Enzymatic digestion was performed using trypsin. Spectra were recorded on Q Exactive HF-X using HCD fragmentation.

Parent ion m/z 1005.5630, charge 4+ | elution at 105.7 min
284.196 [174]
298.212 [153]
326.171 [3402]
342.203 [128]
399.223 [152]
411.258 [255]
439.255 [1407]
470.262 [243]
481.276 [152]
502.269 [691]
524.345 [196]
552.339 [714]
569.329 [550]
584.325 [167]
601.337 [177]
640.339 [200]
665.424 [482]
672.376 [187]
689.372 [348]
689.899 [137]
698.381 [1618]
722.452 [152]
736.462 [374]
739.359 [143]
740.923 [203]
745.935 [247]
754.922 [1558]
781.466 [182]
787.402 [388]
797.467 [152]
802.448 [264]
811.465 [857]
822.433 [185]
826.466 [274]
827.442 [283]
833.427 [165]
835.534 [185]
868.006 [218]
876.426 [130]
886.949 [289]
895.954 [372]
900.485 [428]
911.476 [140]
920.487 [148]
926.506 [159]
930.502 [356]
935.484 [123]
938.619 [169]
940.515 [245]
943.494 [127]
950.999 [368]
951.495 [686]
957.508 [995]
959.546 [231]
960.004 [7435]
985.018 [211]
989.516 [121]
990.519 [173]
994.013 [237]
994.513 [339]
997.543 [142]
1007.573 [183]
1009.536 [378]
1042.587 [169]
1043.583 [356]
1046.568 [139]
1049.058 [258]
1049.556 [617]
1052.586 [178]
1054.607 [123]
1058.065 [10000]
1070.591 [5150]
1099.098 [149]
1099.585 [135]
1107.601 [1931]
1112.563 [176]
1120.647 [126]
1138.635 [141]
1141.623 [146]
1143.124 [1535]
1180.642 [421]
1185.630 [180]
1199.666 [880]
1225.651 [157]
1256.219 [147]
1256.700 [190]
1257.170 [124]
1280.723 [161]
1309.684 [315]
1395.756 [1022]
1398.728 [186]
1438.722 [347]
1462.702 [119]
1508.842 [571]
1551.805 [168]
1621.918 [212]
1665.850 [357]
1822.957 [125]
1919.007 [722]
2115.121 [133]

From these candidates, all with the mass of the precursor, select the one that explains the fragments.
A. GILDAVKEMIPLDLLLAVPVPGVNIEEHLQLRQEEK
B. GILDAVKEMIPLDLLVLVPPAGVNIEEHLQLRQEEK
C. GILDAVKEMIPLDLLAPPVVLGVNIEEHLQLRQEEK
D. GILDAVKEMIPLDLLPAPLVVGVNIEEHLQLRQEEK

A
Matches among the b and y ions: 35 for A, 27 for B, 27 for C and 27 for D.

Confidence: 0.99
Fragment assignments:
| m/z | ion |
|---|---|
| 284.196 | b3 |
| 298.212 | internal LLA |
| 326.171 | internal PLD |
| 342.203 | internal ILD |
| 399.223 | b4 |
| 439.255 | internal IPLD |
| 470.262 | b5 |
| 481.276 | internal PGVNI |
| 502.269 | internal KEMI |
| 552.339 | internal PLDLL |
| 569.329 | b6 |
| 584.325 | b11 2+ |
| 640.339 | y16 3+ |
| 665.424 | internal PLDLLL |
| 689.372 | b13-H2O 2+ |
| 698.381 | b13 2+ |
| 754.922 | b14 2+ |
| 802.448 | y6 |
| 811.465 | b15 2+ |
| 826.466 | b8 |
| 833.427 | y13 2+ |
| 868.006 | b16 2+ |
| 911.476 | y15 2+ |
| 930.502 | y7 |
| 950.999 | y16-H2O 2+ |
| 951.495 | y16-NH3 2+ |
| 957.508 | b9 |
| 960.004 | y16 2+ |
| 1009.536 | y17 2+ |
| 1043.583 | y8 |
| 1049.058 | y18-H2O 2+ |
| 1049.556 | y18-NH3 2+ |
| 1052.586 | b10-H2O |
| 1058.065 | y18 2+ |
| 1070.591 | b10 |
| 1107.601 | y19 2+ |
| 1143.124 | y20 2+ |
| 1180.642 | y9 |
| 1199.666 | y21 2+ |
| 1280.723 | b12 |
| 1309.684 | y10 |
| 1395.756 | b13 |
| 1438.722 | y11 |
| 1508.842 | b14 |
| 1551.805 | y12 |
| 1621.918 | b15 |
| 1665.850 | y13 |
| 1919.007 | y16 |
| 2115.121 | y18 |